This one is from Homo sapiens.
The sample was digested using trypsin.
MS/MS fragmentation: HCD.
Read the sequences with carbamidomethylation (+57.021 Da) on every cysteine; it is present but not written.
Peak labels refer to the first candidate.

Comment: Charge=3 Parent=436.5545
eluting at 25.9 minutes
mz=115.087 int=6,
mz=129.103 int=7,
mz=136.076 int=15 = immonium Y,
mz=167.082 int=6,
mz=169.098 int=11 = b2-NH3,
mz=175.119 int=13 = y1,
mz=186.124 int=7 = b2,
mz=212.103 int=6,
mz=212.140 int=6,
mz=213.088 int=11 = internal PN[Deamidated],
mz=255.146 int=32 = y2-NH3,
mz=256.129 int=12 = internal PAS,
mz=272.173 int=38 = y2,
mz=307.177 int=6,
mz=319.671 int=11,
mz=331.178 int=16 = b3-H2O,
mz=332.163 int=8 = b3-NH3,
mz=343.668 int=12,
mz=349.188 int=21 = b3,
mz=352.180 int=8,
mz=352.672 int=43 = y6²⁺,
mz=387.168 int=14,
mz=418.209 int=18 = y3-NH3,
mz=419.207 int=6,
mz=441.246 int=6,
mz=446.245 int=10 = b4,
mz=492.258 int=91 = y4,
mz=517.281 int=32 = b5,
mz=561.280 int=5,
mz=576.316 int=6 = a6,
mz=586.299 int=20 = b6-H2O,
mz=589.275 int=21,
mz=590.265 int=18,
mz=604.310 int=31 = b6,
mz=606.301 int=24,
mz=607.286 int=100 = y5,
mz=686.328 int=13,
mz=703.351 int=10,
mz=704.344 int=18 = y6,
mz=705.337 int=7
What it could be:
- KGYPASPN[Deamidated]GYPR | 50%
- KGYPASPNGYPR via the M+1 peak | 40%
The 1 Da shift has two readings: isotope or deamidation.